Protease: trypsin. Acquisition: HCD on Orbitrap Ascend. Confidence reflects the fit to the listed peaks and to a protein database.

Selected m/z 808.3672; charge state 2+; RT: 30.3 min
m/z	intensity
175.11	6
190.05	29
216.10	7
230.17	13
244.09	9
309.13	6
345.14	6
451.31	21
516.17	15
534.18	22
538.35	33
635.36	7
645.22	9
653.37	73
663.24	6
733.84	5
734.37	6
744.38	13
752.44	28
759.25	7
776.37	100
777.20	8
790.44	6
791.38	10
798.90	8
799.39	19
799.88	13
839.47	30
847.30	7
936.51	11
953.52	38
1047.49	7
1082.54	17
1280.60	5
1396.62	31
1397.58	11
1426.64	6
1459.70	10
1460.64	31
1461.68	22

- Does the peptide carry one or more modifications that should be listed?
  The answer is yes: acetylation on the N-terminus, oxidation on M1 and a TMTpro tag on K11.

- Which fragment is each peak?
  190.05 → b1
244.09 → EN internal
345.14 → ENT internal
451.31 → y1
516.17 → b4-H2O
534.18 → b4
538.35 → y2
635.36 → y3-H2O
645.22 → b5-H2O
653.37 → y3
663.24 → b5
752.44 → y4
759.25 → b6-H2O
776.37 → p-CH4SO^2+
799.88 → p-NH3^2+
839.47 → y5
936.51 → y6-NH3
953.52 → y6
1082.54 → y7
1280.60 → y9-NH3

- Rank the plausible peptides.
  (+42.01)-M(+15.99)ENTENSVDSK(+304.21)
Assignment confidence: confident